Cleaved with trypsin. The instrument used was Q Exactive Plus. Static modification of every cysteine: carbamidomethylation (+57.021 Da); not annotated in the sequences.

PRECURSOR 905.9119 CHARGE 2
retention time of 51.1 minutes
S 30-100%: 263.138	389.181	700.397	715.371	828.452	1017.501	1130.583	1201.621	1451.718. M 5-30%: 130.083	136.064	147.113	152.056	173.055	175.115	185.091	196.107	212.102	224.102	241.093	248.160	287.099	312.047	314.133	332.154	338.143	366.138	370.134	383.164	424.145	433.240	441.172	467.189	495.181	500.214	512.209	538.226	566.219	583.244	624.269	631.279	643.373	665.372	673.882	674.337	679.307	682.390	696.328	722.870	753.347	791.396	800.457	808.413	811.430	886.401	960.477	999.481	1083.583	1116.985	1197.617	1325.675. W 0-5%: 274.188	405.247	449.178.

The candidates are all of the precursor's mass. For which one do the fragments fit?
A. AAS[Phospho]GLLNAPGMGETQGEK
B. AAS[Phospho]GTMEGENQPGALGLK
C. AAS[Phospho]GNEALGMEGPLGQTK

AAS[Phospho]GNEALGMEGPLGQTK, candidate C.

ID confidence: 90%
Explained peaks: y10 (1017.501), y7 (700.397), y11 (1130.583), y12 (1201.621), b7-H3PO4 (583.244), y4 (433.240), b6-H3PO4 (512.209), y6 (643.373), y9 (960.477), b8-H3PO4 (696.328), y10-H2O (999.481), y8-H2O (811.430), y7-H2O (682.390), y2 (248.160), b5-H3PO4 (383.164), y1 (147.113), b9-H3PO4 (753.347), b3-H3PO4 (212.102)